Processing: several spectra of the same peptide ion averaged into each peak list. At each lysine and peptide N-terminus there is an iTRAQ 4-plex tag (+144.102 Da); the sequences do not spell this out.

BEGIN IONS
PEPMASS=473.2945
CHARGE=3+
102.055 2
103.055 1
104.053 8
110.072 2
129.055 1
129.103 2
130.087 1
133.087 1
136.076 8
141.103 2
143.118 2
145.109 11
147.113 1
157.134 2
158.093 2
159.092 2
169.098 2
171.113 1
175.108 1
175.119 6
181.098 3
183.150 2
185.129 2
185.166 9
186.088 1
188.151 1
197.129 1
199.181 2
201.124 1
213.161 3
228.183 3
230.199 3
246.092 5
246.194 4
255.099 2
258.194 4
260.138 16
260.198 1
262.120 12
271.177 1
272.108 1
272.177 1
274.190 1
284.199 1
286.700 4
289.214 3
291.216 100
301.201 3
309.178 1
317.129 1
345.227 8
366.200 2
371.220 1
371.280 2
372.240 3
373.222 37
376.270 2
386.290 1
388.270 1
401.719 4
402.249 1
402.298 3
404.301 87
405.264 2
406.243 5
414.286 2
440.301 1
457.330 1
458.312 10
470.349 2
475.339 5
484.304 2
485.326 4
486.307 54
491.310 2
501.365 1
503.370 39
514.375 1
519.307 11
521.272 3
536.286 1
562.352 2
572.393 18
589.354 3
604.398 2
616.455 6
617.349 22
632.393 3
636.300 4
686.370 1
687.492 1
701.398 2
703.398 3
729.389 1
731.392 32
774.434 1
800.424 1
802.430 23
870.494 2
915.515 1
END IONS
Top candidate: DIIMNALVLK - very strong, 99%
Chemical formula: C59[13C]6H116N14[15N]2O16S | Stretches of unproven order: none
What each peak is: y1 = 291.216, y2 = 404.301, b3 = 486.307, y3 = 503.370, b2 = 373.222, b5 = 731.392, b6 = 802.430, b4 = 617.349, b1 = 260.138, intact tag = 145.109, a3 = 458.312, internal LV-CO = 185.166, a2 = 345.227, imm M = 104.053, y4 = 616.455, internal MN = 246.092, a5 = 703.398, a4 = 589.354, internal LV = 213.161, internal AL-CO = 157.134, internal NA-CO = 158.093, internal AL = 185.129, internal NA = 186.088, y1-NH3 = 274.190, a6 = 774.434, y2-H2O = 386.290, internal MNA = 317.129, b7 = 915.515, internal ALV = 284.199, y5 = 687.492

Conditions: Source species: Plasmodium falciparum. Ion dissociation was performed by HCD.